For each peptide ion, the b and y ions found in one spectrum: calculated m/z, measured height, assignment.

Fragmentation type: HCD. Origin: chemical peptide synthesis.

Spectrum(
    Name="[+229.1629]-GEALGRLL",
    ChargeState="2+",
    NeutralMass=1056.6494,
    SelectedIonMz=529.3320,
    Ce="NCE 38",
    x=np.array([132.102,245.186,287.192,401.287,407.243,458.309,463.785,487.271,571.393,600.355,642.430,657.377,771.472]),
    rel_int=np.array([11,18,8,3,100,6,13,51,6,47,26,24,11]),
    ann=["y1","y2","b1","y3","b6²⁺","y4","b7²⁺","b3","y5","b4","y6","b5","y7"]
)

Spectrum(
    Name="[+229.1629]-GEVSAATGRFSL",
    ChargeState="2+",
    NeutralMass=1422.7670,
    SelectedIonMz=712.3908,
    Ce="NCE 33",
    x=np.array([132.102,219.134,287.192,366.202,416.234,515.303,529.793,579.325,602.335,603.327,646.843,673.372,744.409,751.410,822.447,845.457,902.478,909.479,1008.547]),
    rel_int=np.array([4,22,15,9,69,34,100,9,22,24,43,35,52,13,11,17,7,30,24]),
    ann=["y1","y2","b1","y3","b2","b3","b9²⁺","y5","b4","b10²⁺","b11²⁺","b5","b6","y7","y8","b7","b8","y9","y10"]
)

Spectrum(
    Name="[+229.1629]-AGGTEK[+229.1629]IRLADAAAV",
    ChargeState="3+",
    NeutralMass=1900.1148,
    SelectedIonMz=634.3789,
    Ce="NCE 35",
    x=np.array([118.086,189.123,260.160,301.207,415.250,501.803,516.298,558.345,628.898,636.395,645.341,728.456,743.943,772.454,785.969,800.965,821.488,857.007,892.525]),
    rel_int=np.array([45,52,3,13,3,23,6,19,23,10,10,10,6,3,77,19,48,100,29]),
    ann=["y1","y2","y3","b1","b3","b6²⁺","b4","b7²⁺","y10²⁺","b8²⁺","b5","b10²⁺","y12²⁺","y13²⁺","b11²⁺","y14²⁺","b12²⁺","b13²⁺","b14²⁺"]
)

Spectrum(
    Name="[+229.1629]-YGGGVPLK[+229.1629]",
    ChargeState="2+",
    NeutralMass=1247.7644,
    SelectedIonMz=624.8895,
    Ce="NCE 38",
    x=np.array([376.276,393.234,450.255,489.360,507.276,564.298,586.413,663.366,685.481,742.502,760.419,799.524,856.545,873.503]),
    rel_int=np.array([45,23,7,5,5,36,100,55,4,3,3,5,18,9]),
    ann=["y1","b1","b2","y2","b3","b4","y3","b5","y4","y5","b6","y6","y7","b7"]
)

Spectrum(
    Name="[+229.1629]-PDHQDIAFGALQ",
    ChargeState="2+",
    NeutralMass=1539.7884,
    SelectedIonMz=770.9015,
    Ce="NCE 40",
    x=np.array([147.076,260.160,442.250,468.243,503.761,577.296,579.309,605.806,707.367,822.394,935.478,1006.516,1210.605]),
    rel_int=np.array([90,47,84,100,90,5,58,11,16,90,21,21,11]),
    ann=["y1","y2","b2","b6²⁺","b7²⁺","b8²⁺","b3","b9²⁺","b4","b5","b6","b7","b9"]
)

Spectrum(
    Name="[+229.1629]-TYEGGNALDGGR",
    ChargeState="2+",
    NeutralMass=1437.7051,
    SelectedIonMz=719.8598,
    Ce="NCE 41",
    x=np.array([175.119,232.140,289.162,331.218,404.189,494.281,517.273,588.310,623.324,680.345,737.367,759.374,816.396,851.410,922.447,945.438,1035.531,1108.502,1150.558]),
    rel_int=np.array([21,1,100,17,5,8,2,5,15,4,11,1,16,23,17,6,5,11,13]),
    ann=["y1","y2","y3","b1","y4","b2","y5","y6","b3","b4","b5","y8","y9","b6","b7","y10","b8","y11","b9"]
)

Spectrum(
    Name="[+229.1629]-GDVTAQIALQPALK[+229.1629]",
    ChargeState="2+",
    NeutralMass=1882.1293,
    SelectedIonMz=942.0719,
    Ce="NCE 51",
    x=np.array([287.192,376.276,402.219,489.360,501.287,560.397,602.335,657.450,673.372,801.430,914.514,985.552]),
    rel_int=np.array([11,14,100,5,23,2,27,3,17,19,3,1]),
    ann=["b1","y1","b2","y2","b3","y3","b4","y4","b5","b6","b7","b8"]
)

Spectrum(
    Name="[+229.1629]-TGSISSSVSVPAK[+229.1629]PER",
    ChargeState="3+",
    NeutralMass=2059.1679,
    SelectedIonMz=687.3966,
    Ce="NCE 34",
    x=np.array([175.119,331.218,379.740,388.239,401.214,463.785,475.271,513.319,556.835,588.355,606.369,649.885,675.387,693.401,736.917,758.472,762.419,793.459,829.509,830.488,836.975,849.452,865.486,926.562,943.535,948.520,1025.630,1035.552,1112.662,1134.620,1298.763,1385.795,1472.827]),
    rel_int=np.array([32,12,5,4,25,100,14,13,17,25,7,6,19,6,10,3,14,3,5,18,3,25,11,96,18,8,7,18,17,7,2,1,2]),
    ann=["y1","b1","y4²⁺","b2","y3","y6²⁺","b3","y7²⁺","y8²⁺","b4","y9²⁺","y10²⁺","b5","y11²⁺","y12²⁺","y4","b6","y13²⁺","y5","b13²⁺","y14²⁺","b7","y15²⁺","y6","b15²⁺","b8","y7","b9","y8","b10","y10","y11","y12"]
)

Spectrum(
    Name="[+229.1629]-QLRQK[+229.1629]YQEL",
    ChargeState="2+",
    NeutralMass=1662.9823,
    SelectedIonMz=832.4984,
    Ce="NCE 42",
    x=np.array([132.102,358.229,471.313,556.869,627.414,638.401,702.430,755.473,766.951,909.524,1037.583,1193.684,1306.768]),
    rel_int=np.array([5,100,40,20,37,23,34,42,22,15,14,7,8]),
    ann=["y1","b1","b2","b5²⁺","b3","b6²⁺","b7²⁺","b4","b8²⁺","y5","y6","y7","y8"]
)